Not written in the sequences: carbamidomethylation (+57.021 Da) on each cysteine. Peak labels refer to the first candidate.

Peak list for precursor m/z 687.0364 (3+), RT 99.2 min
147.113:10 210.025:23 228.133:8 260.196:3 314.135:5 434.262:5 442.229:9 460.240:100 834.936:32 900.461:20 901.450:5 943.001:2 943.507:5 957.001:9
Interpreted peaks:
- y1, 147.11
- y2, 260.20
- b2, 228.13
- b7^2, 434.26
- b15^2, 834.94
- b16^2, 900.46
- b17^2, 957.00
Peptide candidates:
1. NLVIRRDEAVTGQSEMLK: 0.90
PTMs: none
Elemental formula: C86H151N27O29S
Precursor error: -0.9 ppm
Source protein: Small ribosomal subunit protein bS6 (rpsF, Q88DE8)
Protein positions: 87-104
Organism: Pseudomonas putida
Observed mass: 2058.087 Da

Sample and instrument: Sample species: Pseudomonas putida KT2440. Sample conditions: strain: PaW85 (KT2440 isogenic); material: whole cells; genotype: rluA deletion; medium: M9 glucose + casamino acids; time: mid-log phase. Peptides were produced with trypsin as the protease. Acquired on LTQ Orbitrap XL.